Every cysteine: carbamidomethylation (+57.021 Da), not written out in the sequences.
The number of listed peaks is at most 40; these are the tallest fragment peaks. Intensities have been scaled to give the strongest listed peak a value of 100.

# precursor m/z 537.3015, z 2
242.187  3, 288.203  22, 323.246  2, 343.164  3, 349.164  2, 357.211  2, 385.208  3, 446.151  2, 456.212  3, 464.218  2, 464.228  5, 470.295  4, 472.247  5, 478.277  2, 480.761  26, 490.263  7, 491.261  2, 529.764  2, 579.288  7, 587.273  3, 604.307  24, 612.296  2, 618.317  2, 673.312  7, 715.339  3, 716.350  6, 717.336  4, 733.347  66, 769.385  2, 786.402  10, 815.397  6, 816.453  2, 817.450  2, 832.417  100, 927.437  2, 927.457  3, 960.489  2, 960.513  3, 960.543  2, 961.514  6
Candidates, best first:
#1 LKVENSDIR	0.99
Theoretical neutral mass: 1072.5877 Da
Precursor mass error: +0.7 ppm
Share of listed intensity explained: 80%
Cleavages seen: 6 of 8
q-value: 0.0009
Measured neutral mass: 1072.588 Da
Stretches of unproven order: S6-D7, I8-R9
Peak identities: 288.203 y2 | 490.263 y4 | 604.307 y5 | 733.347 y6 | 832.417 y7 | 960.513 y8 | 480.761 y8(2+) | 242.187 b2 | 470.295 b4 | 786.402 b7 | 472.247 y4-H2O | 715.339 y6-H2O | 815.397 y7-NH3 | 323.246 b3-H2O | 343.164 int. VEN | 357.211 int. KVE | 446.151 int. ENSD

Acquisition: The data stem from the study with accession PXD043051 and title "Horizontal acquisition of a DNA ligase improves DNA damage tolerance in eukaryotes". The sample analysed here came from Adineta vaga. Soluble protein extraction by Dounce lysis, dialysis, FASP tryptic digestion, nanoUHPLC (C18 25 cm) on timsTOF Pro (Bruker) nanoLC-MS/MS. Proteins were digested with trypsin. Spectra from timsTOF Pro.